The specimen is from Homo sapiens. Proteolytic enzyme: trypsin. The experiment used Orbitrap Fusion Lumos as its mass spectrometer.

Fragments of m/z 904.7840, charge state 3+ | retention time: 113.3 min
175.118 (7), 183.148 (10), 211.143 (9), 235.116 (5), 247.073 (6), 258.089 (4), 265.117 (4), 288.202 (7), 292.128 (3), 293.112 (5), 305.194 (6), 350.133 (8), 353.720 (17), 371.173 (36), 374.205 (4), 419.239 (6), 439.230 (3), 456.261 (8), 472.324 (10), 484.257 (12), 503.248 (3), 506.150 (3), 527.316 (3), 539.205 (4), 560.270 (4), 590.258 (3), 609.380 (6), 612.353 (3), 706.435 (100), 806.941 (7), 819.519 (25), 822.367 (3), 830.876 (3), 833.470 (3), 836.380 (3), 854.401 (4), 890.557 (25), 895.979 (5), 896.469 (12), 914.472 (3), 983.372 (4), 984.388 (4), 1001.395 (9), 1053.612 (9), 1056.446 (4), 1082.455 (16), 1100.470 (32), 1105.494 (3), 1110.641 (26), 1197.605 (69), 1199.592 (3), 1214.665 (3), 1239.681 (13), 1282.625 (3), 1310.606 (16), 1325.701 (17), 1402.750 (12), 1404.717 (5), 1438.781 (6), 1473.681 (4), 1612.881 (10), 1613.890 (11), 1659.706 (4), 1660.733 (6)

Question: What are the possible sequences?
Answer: MDSGDGVTHTVPIYEGYALPHAILR, probability 0.99

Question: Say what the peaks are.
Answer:
706.44,y6
1100.47,b11
1110.64,y10
890.56,y8
819.52,y7
353.72,y6++
1310.61,b13
1082.46,b11-H2O
1239.68,y11
1402.75,y12
1613.89,y14 13C
472.32,y4
183.15,internal PI-CO
1612.88,y14
211.14,internal PI
1001.40,b10
1053.61,y9
350.13,internal YEG
175.12,y1
288.20,y2
806.94,y14++
419.24,internal ALPH
305.19,y5++
247.07,b2
609.38,y5
293.11,internal YE
235.12,internal PH
1473.68,b14
1659.71,b16
560.27,internal PIYEG
983.37,b10-H2O
374.21,internal PIY
265.12,internal YE-CO
292.13,internal GYA
503.25,internal PIYE
1282.63,y24-NH3++
506.15,b5
439.23,internal VTHT
590.26,b12-H2O++
527.32,y9++